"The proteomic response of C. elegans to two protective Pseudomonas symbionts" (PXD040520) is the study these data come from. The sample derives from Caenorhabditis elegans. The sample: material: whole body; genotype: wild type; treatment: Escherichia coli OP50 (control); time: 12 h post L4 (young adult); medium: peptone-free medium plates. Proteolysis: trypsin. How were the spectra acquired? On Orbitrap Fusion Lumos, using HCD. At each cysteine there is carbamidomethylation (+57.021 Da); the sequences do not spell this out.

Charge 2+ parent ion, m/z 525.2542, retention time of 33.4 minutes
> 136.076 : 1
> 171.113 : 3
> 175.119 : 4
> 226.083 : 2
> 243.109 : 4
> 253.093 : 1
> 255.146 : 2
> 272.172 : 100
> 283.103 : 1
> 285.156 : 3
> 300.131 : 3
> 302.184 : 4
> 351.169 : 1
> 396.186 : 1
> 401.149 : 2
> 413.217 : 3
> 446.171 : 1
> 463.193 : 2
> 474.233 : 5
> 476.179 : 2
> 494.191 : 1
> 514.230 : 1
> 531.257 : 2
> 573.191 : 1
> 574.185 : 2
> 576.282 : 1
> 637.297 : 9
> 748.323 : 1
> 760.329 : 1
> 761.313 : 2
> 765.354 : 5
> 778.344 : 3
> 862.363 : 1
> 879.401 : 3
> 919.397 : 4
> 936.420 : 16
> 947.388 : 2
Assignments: 175.12 y1 | 272.17 y2 | 474.23 y4 | 637.30 y5 | 765.35 y6 | 879.40 y7 | 936.42 y8 | 171.11 b2 | 285.16 b3 | 413.22 b4 | 576.28 b5 | 778.34 b7 | 255.15 y2-NH3 | 748.32 y6-NH3 | 862.36 y7-NH3 | 919.40 y8-NH3 | 396.19 b4-NH3 | 760.33 b7-H2O | 761.31 b7-NH3 | 243.11 internal NQ | 300.13 internal GNQ | 463.19 internal GNQY | 494.19 internal QYSD | 136.08 immonium Y
Interpretation: IGNQYSDPR (confident)
PTMs: none; Monoisotopic mass: 1048.4938 Da; Intensity explained: 89%; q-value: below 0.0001; Species: Caenorhabditis elegans; Order not shown by the fragments: S6-D7